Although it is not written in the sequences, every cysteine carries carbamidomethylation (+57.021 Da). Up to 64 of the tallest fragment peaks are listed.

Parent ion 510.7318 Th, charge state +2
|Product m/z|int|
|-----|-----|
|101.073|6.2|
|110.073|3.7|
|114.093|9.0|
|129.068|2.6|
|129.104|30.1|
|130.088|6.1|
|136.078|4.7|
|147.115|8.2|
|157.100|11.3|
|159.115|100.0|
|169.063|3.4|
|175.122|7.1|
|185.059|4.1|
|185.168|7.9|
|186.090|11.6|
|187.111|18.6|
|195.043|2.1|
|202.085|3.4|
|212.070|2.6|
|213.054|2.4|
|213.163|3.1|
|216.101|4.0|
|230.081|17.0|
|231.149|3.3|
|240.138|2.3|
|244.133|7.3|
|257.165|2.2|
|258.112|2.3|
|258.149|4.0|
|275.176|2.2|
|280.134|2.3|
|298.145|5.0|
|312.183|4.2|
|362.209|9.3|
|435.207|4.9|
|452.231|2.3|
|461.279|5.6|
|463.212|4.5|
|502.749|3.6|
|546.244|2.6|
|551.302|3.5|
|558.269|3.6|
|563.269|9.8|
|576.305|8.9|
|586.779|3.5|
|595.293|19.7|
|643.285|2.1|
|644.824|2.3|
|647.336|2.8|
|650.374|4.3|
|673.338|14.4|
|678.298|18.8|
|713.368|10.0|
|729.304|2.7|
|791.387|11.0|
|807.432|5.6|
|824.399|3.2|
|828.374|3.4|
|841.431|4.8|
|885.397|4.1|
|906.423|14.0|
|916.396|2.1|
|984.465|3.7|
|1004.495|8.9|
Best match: DNIDQMER
Probability correct: 0.99
Modifications: none
Formula: C39H65N13O17S
Calculated monoisotopic mass: 1019.4342 Da
Error: +14.5 ppm
Share of listed intensity explained: 17%
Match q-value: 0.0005
Precursor neutral mass: 1019.449 Da
Peak assignments: 175.122 is y1 | 435.207 is y3 | 563.269 is y4 | 678.298 is y5 | 791.387 is y6 | 230.081 is b2 | 546.244 is y4-NH3 | 212.070 is b2-H2O | 213.054 is b2-NH3 | 202.085 is a2 | 101.073 is immonium Q
Further peaks fit a co-eluting peptide: SVGVGQYQHDVSQK, 3+, precursor 511.26. Ions: 147.115 is y1 | 187.111 is b2 | 244.133 is b3 | 275.176 is y2 | 362.209 is y3 | 461.279 is y4 | 576.305 is y5 | 713.368 is y6 | 841.431 is y7 | 1004.495 is y8

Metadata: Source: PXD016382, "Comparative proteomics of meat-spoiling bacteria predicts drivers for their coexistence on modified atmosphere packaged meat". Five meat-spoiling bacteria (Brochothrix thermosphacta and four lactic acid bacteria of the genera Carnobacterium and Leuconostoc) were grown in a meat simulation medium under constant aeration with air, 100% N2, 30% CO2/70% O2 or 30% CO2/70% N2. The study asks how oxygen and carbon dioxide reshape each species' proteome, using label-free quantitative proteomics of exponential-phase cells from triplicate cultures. Sample conditions: material: bacterial cells; medium: meat simulation medium; time: exponential growth phase. Proteolysis was carried out with trypsin. The instrument was Q Exactive HF-X, and the fragmentation method was HCD.